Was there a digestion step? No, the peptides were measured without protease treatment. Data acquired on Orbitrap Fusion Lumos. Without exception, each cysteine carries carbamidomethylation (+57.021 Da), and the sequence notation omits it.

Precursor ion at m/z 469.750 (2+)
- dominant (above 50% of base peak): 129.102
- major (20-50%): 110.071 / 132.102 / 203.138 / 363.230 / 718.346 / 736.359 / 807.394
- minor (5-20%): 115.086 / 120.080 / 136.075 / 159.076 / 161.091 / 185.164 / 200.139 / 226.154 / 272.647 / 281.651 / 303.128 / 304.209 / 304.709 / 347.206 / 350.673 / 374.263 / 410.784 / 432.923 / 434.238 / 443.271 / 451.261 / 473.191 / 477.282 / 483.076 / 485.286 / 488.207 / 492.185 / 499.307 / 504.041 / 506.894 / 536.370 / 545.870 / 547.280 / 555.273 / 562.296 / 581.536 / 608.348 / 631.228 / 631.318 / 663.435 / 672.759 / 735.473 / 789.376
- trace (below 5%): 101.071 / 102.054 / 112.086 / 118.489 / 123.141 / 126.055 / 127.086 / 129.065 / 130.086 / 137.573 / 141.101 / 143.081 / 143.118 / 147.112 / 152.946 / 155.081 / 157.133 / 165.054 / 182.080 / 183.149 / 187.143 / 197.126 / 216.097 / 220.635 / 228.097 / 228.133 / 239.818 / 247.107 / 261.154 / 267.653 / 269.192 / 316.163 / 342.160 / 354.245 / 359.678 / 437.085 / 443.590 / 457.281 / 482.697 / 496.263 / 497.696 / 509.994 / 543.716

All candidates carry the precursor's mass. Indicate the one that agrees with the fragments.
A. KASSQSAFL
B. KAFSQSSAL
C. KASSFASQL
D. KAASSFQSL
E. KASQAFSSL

The answer is B, KAFSQSSAL.

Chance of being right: 99%
Marked peaks: 132.102: y1 | 203.138: y2 | 200.139: b2 | 347.206: b3 | 434.238: b4 | 562.296: b5 | 281.651: b5(2+) | 736.359: b7 | 807.394: b8 | 272.647: b5-H2O(2+) | 631.318: b6-H2O | 316.163: b6-H2O(2+) | 718.346: b7-H2O | 359.678: b7-H2O(2+) | 303.128: internal SQS | 101.071: immonium Q | 120.080: immonium F